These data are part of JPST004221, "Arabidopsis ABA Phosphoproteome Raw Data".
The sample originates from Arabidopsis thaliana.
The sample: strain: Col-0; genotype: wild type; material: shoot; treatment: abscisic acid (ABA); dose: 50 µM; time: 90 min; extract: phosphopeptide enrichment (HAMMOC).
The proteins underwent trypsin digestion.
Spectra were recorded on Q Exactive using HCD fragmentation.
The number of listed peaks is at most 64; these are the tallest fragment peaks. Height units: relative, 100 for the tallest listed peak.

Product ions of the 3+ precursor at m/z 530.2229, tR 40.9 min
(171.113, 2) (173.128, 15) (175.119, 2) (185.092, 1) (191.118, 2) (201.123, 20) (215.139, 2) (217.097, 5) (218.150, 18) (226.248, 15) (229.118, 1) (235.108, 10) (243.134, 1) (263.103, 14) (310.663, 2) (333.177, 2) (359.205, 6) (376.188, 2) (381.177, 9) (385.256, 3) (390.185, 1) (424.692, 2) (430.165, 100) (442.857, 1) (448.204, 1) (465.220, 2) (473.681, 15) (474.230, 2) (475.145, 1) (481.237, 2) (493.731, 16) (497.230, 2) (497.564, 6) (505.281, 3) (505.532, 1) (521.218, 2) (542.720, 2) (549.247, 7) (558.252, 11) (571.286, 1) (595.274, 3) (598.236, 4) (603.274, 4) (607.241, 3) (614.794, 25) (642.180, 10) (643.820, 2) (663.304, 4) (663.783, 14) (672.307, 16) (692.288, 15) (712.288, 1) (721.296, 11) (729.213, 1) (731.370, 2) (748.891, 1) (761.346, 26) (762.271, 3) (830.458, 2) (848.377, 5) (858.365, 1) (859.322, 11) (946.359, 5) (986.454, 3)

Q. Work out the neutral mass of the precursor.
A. That works out to 1587.647 Da: (m/z − 1.00728) × 3.

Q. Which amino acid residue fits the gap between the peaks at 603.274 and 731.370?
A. The distance between the peaks is 128.096, which fits the residue mass of lysine (K), 128.095.

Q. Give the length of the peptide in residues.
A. Residue count: 13.

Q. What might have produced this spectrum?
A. FDLEGS[Phospho]EKEDSPR
Chance of being right: 99%

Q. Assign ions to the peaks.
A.
175.119: y1
235.108: a2
263.103: b2
359.205: y3
376.188: b3
442.857: y11³⁺
465.220: y8-H3PO4²⁺
474.230: y4
493.731: y9-H3PO4²⁺
497.564: precursor-H3PO4³⁺
542.720: y9²⁺
558.252: y10-H3PO4²⁺
598.236: y10-H2O²⁺
603.274: y5
607.241: y10²⁺
614.794: y11-H3PO4²⁺
663.783: y11²⁺
672.307: y12-H3PO4²⁺
712.288: y12-H2O²⁺
721.296: y12²⁺
731.370: y6
986.454: y9-H3PO4